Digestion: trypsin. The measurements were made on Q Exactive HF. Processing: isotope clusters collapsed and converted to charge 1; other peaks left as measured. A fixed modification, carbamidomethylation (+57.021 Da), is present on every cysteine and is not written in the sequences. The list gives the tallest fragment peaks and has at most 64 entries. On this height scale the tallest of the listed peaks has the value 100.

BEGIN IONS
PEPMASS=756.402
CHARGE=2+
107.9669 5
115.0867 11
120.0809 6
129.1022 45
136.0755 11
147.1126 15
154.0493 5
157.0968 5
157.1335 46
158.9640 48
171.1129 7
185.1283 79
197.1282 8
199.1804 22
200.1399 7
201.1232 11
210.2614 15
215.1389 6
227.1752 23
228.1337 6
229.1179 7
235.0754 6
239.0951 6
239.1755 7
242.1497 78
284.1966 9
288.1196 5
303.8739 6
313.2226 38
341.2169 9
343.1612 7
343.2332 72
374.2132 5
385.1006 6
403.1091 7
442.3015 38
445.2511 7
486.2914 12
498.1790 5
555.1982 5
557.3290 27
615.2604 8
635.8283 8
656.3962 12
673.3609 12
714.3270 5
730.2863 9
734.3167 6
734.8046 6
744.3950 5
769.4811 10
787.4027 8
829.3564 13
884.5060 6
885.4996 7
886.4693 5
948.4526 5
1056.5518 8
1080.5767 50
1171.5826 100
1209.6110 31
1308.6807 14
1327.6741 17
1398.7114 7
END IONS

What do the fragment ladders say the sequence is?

The precursor at m/z 756.402, charge 2+, has a neutral mass of 1510.789 Da.

y ions in order from the C-terminus, measured from water plus a proton (19.018):
y1 147.1126: +128.0948 = K
y3 343.2332: +196.1206 = a gap that may be P + V (this step gives no order)
y4 442.3015: +99.0683 = V
y5 557.3290: +115.0275 = D
y6 656.3962: +99.0672 = V
y7 769.4811: +113.0849 = L/I
y8 884.5060: +115.0249 = D
y10 1056.5518: +172.0458 = a gap that may be D + G (this step gives no order)
y11 1171.5826: +115.0308 = perhaps D
y? 1327.6741: +156.0915 = a gap that may be R, or G + V (this step gives no order)
y? 1398.7114: +71.0373 = A
Remaining mass between the last y ion and MH+: 113.09 = L/I

b series, read from the N-terminus, starting from a proton (1.007):
b2 185.1283: +184.1210 = a gap that may be A + L/I (this step gives no order)
b3 242.1497: +57.0214 = G
b4 341.2169: +99.0672 = V

These steps get as far as LAGV<115.0308><172.0458>DLVDV<196.1206>K, leaving the gaps open. Any L could be I.

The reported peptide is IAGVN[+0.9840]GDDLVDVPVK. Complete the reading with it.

The gap of 115.0308 is N[+0.9840], calculated 115.027.
The gap of 172.0458 is GD, calculated 172.048.
The gap of 196.1206 is PV, calculated 196.121.
Peptide mass: 1510.788 Da (calculated).

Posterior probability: 99%
Annotation: 147.1126 [y1], 343.2332 [y3], 442.3015 [y4], 557.3290 [y5], 656.3962 [y6], 769.4811 [y7], 884.5060 [y8], 1056.5518 [y10], 1171.5826 [y11], 635.8283 [y12++], 1327.6741 [y13], 1398.7114 [y14], 185.1283 [b2], 242.1497 [b3], 341.2169 [b4], 129.1022 [y1-H2O], 157.1335 [a2], 313.2226 [a4], 157.0968 [internal GV], 197.1282 [internal VP], 201.1232 [internal DL-CO], 228.1337 [internal AGV], 229.1179 [internal DL], 343.1612 [internal AGVN[+0.9840]], 403.1091 [internal N[+0.9840]GDD]